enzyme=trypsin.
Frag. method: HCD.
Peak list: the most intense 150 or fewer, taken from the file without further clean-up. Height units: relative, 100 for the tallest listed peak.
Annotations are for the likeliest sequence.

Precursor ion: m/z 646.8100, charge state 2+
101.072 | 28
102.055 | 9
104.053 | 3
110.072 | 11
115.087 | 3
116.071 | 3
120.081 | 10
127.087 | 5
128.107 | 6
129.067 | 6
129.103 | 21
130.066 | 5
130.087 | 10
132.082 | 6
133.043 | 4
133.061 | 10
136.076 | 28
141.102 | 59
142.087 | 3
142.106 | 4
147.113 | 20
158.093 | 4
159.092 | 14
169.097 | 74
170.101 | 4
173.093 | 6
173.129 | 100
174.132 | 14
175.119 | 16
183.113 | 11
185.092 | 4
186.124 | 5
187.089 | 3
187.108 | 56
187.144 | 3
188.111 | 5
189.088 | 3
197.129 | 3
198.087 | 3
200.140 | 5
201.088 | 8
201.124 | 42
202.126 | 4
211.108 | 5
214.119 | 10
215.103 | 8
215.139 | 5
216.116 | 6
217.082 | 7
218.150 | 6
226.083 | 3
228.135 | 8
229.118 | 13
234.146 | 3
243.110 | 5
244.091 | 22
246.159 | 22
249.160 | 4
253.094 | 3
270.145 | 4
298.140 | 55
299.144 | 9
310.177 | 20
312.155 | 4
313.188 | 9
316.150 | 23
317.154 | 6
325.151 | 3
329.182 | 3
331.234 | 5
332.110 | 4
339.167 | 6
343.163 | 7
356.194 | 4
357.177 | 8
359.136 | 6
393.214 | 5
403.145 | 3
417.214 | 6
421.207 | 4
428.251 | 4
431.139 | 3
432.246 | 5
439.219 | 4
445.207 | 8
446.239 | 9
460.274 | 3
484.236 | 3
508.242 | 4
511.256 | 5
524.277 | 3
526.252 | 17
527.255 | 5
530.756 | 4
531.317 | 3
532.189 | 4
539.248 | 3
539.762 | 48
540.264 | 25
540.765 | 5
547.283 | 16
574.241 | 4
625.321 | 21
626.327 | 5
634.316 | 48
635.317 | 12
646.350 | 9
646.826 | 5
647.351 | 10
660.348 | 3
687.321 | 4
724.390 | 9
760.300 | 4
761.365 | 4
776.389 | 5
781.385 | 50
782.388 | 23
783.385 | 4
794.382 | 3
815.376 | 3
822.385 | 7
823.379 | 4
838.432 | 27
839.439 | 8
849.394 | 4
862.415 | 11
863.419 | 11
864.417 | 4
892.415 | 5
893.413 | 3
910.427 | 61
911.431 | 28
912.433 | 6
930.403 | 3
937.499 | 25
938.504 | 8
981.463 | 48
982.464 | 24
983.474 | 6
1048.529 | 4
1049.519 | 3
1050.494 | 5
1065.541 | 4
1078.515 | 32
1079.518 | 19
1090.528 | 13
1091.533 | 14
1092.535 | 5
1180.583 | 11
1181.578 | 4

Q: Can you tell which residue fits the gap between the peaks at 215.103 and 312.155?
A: Observed difference: 97.052. Matching residue: proline (P). Residue mass: 97.053.

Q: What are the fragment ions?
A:
102.055: imm E
120.081: imm F
158.093: y1-NH3
175.119: y1
187.108: a2
188.111: a2 13C
215.103: b2
246.159: y2
298.140: internal PAE
299.144: internal PAE 13C
312.155: b3
445.207: internal PAEF
446.239: y4
530.756: y10-H2O^2
539.762: y10^2
540.264: y10^2 13C
540.765: y10^2 13C2
547.283: y5
634.316: y6
635.317: y6 13C
781.385: y7
782.388: y7 13C
783.385: y7 13C2
892.415: y8-H2O
893.413: y8-H2O 13C
910.427: y8
911.431: y8 13C
912.433: y8 13C2
981.463: y9
982.464: y9 13C
983.474: y9 13C2
1078.515: y10
1079.518: y10 13C

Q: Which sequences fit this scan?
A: DVPAEFSTAEAR (confidence 0.99)